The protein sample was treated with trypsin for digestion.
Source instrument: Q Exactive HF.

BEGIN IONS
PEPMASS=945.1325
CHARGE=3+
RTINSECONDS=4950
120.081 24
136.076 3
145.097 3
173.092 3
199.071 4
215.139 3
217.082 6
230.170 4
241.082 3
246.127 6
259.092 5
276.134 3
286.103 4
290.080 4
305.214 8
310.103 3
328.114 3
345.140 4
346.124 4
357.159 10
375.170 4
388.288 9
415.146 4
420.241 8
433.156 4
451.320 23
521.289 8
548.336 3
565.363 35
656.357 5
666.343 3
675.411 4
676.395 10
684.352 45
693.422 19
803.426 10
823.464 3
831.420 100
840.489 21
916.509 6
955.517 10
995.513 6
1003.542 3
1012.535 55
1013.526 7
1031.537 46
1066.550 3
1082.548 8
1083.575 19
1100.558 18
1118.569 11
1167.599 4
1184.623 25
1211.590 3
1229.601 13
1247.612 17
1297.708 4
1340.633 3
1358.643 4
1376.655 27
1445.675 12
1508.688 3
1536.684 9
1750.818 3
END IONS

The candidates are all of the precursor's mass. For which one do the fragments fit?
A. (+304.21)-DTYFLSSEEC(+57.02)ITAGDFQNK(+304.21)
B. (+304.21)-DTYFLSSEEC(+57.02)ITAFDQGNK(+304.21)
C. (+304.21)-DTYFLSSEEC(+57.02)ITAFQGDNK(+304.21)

A, sequence (+304.21)-DTYFLSSEEC(+57.02)ITAGDFQNK(+304.21). b and y ions matched to peaks: 19 for A, 16 for B and 16 for C.

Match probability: 99%
Peak assignments:
| m/z | ion |
|---|---|
| 120.081 | imm. F |
| 136.076 | imm. Y |
| 145.097 | internal TA-CO |
| 173.092 | internal TA |
| 199.071 | internal SE-H2O |
| 215.139 | internal IT |
| 217.082 | internal SE |
| 241.082 | internal EE-H2O |
| 259.092 | internal EE |
| 276.134 | internal FQ |
| 290.080 | internal EC(+57.02) |
| 305.214 | tag ion |
| 328.114 | internal SEE-H2O |
| 345.140 | internal TAGD |
| 346.124 | internal SEE |
| 357.159 | internal C(+57.02)IT-H2O |
| 375.170 | internal C(+57.02)IT |
| 420.241 | b1 |
| 433.156 | internal SSEE |
| 451.320 | y1 |
| 521.289 | b2 |
| 548.336 | y2-NH3 |
| 565.363 | y2 |
| 656.357 | a3 |
| 666.343 | b3-H2O |
| 675.411 | y3-H2O |
| 676.395 | y3-NH3 |
| 684.352 | b3 |
| 693.422 | y3 |
| 803.426 | a4 |
| 823.464 | y4-NH3 |
| 831.420 | b4 |
| 840.489 | y4 |
| 955.517 | y5 |
| 995.513 | y6-NH3 |
| 1003.542 | a6 |
| 1012.535 | y6 |
| 1013.526 | b6-H2O |
| 1031.537 | b6 |
| 1066.550 | y7-NH3 |
| 1083.575 | y7 |
| 1100.558 | b7-H2O |
| 1118.569 | b7 |
| 1167.599 | y8-NH3 |
| 1184.623 | y8 |
| 1229.601 | b8-H2O |
| 1247.612 | b8 |
| 1297.708 | y9 |
| 1358.643 | b9-H2O |
| 1376.655 | b9 |
| 1508.688 | a10 |
| 1536.684 | b10 |
| 1750.818 | b12 |